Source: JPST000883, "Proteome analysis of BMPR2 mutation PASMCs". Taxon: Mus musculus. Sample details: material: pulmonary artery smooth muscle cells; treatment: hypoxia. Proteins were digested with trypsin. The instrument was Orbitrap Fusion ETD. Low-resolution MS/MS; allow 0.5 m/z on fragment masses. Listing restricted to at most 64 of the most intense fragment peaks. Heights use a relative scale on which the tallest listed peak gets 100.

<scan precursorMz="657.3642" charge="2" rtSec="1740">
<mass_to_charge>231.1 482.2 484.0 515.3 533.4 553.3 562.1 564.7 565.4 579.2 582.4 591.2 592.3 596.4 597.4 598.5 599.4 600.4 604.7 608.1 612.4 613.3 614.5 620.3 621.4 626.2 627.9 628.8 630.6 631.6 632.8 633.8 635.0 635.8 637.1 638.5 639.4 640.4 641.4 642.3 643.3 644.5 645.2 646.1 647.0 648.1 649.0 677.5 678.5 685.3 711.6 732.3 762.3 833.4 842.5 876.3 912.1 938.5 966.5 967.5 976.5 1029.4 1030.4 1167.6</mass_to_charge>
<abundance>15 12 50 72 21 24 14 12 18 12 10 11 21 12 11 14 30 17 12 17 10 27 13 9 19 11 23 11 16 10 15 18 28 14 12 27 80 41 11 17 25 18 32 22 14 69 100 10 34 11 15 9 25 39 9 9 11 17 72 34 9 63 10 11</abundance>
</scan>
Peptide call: FTVPHLQDTKK
Estimated confidence: 99%
Molecular formula: C60H96N16O17 | Monoisotopic mass: 1312.7139 Da | Mass error: -0.1 ppm | Explained intensity: 21% | Backbone bonds with an ion: 5 of 10 | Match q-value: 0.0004 | Organism: Mus musculus
Identified fragments:
- y6, 732.3
- y8, 966.5
- y8^2, 484.0
- y9^2, 533.4
- b5, 582.4
- b8, 938.5
- b10, 1167.6
- b2-18, 231.1
- b6-18, 677.5
- precursor-18^2, 648.1
- y8 iso1, 967.5